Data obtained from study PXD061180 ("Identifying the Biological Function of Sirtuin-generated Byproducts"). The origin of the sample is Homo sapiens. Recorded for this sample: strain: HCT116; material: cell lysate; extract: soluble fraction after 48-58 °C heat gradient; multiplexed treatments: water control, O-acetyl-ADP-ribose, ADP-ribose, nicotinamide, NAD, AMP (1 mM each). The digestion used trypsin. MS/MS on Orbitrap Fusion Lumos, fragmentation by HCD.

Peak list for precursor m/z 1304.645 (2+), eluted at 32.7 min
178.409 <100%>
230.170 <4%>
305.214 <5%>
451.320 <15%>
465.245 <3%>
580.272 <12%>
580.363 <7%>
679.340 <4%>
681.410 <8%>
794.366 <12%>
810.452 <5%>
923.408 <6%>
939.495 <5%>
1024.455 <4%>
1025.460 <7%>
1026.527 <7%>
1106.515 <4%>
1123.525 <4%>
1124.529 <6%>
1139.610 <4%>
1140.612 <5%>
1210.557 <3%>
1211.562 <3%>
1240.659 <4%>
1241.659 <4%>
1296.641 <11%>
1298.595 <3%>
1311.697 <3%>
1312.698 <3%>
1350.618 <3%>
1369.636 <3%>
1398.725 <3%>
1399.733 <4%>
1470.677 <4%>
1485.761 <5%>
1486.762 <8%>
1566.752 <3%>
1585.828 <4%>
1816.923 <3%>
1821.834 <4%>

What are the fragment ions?
451.320 is y1 +K[TMTpro], 580.363 is y2 +E, 681.410 is y3 +T, 810.452 is y4 +E, 939.495 is y5 +E, 1026.527 is y6 +S, 1139.610 is y7 +L, 1240.659 is y8 +T, 1311.697 is y9 +A, 1398.725 is y10 +S, 1485.761 is y11 +S, 465.245 is b1 +[TMTpro]-C[Carbamidomethyl], 580.272 is b2 +D, 679.340 is b3 +V, 794.366 is b4 +D, 923.408 is b5 +E, 1024.455 is b6 +T, 1123.525 is b7 +V, 1210.557 is b8 +S, 1350.618 is b10-H2O, 305.214 is whole tag, 1124.529 is b7 iso1, 1140.612 is y7 iso1, 1211.562 is b8 iso1, 1241.659 is y8 iso1, 1312.698 is y9 iso1, 1399.733 is y10 iso1, 1486.762 is y11 iso1

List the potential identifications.
[TMTpro]-C[Carbamidomethyl]DVDETVSSATLSEETEK[TMTpro]
Confidence: high
Close rivals: -

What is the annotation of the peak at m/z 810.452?
That's y4 at m/z 810.452, in other words the last 4 residues (ETEK), charge 1+.